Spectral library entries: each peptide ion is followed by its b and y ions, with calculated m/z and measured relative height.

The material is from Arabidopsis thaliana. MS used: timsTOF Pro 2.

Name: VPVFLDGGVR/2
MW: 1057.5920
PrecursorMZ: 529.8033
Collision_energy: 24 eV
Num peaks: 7
443.265 726 b(4)
503.257 343 y(5)
616.341 278 y(6)
671.376 353 b(6)
763.410 999 y(7)
862.478 353 y(8)
959.531 432 y(9)

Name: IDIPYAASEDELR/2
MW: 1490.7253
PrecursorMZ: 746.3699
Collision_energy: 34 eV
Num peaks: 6
602.318 697 b(5)
748.347 890 y(6)
819.384 529 y(7)
890.421 999 y(8)
1053.485 428 y(9)
1150.537 453 y(10)

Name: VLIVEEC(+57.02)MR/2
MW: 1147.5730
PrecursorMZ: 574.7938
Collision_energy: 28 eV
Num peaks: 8
326.244 999 b(3)
466.190 541 y(3)
554.355 558 b(5)
595.233 536 y(4)
724.275 375 y(5)
823.344 469 y(6)
936.428 160 y(7)
1049.512 287 y(8)

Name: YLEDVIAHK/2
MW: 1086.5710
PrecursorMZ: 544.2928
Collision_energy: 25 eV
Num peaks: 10
277.155 856 b(2)
284.172 292 y(2)
355.209 720 y(3)
521.224 163 b(4)
567.361 292 y(5)
682.388 469 y(6)
733.377 578 b(6)
811.431 999 y(7)
924.515 285 y(8)
941.473 584 b(8)

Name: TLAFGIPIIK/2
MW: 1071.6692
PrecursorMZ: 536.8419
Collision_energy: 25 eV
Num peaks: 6
286.176 421 b(3)
470.334 999 y(4)
640.439 367 y(6)
787.508 524 y(7)
858.545 970 y(8)
926.571 367 b(9)

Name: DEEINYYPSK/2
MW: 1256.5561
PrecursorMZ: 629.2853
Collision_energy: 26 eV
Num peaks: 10
331.198 802 y(3)
374.119 743 b(3)
487.203 350 b(4)
494.261 879 y(4)
601.246 999 b(5)
764.310 487 b(6)
771.367 563 y(6)
884.451 692 y(7)
927.373 709 b(7)
1013.494 213 y(8)